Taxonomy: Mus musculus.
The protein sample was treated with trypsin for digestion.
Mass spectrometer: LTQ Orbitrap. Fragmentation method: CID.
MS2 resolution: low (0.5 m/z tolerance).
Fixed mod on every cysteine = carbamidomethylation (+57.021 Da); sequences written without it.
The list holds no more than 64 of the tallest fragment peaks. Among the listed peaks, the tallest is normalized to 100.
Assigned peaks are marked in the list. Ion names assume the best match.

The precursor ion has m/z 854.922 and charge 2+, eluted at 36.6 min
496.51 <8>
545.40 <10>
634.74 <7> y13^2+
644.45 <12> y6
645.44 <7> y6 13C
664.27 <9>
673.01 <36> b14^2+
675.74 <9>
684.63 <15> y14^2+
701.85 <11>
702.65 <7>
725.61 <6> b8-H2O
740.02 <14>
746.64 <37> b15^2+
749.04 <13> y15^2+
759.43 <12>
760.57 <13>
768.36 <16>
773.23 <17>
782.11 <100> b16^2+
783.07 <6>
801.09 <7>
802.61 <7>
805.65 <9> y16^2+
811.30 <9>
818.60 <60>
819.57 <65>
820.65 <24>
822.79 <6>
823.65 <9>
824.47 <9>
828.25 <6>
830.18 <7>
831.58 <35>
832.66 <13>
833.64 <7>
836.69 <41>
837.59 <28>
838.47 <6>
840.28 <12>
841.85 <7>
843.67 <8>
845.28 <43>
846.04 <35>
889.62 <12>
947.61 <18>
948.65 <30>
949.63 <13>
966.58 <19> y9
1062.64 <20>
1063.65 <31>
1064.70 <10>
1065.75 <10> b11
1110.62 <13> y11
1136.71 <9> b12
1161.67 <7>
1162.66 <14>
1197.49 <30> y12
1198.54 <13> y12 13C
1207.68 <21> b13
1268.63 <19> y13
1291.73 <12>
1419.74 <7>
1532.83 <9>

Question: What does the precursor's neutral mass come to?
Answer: 1707.829 Da. Working: subtract the proton mass 1.00728 from the m/z, then multiply by 2.

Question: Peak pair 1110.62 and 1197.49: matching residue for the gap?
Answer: Difference 86.87, in line with serine (S) (residue mass 87.03).

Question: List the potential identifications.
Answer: {"VLEVASGSGQHAAHFAQ": "99%"}

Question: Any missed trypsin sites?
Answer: None.

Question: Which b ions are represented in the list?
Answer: b11, b12, b13, b14, b15 and b16.

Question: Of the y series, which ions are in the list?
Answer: y6, y9, y11, y12, y13, y14, y15 and y16.